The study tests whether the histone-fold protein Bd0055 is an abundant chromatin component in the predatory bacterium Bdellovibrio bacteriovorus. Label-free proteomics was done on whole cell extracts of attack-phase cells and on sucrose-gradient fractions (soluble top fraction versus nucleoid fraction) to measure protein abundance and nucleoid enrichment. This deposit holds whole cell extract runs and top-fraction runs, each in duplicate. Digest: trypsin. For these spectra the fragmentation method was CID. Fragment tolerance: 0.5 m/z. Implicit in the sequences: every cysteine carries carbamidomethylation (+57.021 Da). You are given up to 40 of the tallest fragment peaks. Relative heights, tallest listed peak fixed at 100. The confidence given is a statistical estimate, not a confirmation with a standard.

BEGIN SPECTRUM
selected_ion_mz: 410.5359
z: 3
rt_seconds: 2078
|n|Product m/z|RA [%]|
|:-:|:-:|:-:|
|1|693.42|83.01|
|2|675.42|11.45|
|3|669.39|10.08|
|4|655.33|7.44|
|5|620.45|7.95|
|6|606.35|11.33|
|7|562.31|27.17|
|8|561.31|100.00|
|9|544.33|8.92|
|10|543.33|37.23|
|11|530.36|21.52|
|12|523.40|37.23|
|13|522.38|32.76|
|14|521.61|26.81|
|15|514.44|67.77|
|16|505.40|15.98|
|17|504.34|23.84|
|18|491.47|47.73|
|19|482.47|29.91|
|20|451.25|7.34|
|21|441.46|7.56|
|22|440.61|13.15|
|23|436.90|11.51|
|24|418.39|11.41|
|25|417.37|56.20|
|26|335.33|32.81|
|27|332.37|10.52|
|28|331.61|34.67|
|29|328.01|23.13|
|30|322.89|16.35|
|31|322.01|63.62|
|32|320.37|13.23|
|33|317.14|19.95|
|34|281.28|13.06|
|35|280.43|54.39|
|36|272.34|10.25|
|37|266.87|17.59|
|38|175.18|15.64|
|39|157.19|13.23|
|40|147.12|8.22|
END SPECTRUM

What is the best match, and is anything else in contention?
AIHEAM(ox)GSLER [99%]

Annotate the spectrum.
157.19 a_2 or y_1-H2O
175.18 y_1
322.01 b_3
335.33 b_6++
417.37 y_3
418.39 y_3 M+1
451.25 b_4
504.34 y_4
522.38 b_5
523.40 y_9++
561.31 y_5
562.31 y_5 M+1
669.39 b_6

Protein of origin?
Chemotaxis protein (AZI87_03020, A0A161PDG3, Bdellovibrio bacteriovorus), residues 432 to 442 (not unique: other genes encoding it, 2).

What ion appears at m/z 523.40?
At m/z 523.40 the ion is y_9++, which denotes the last 9 residues (HEAMGSLER), charge 2+.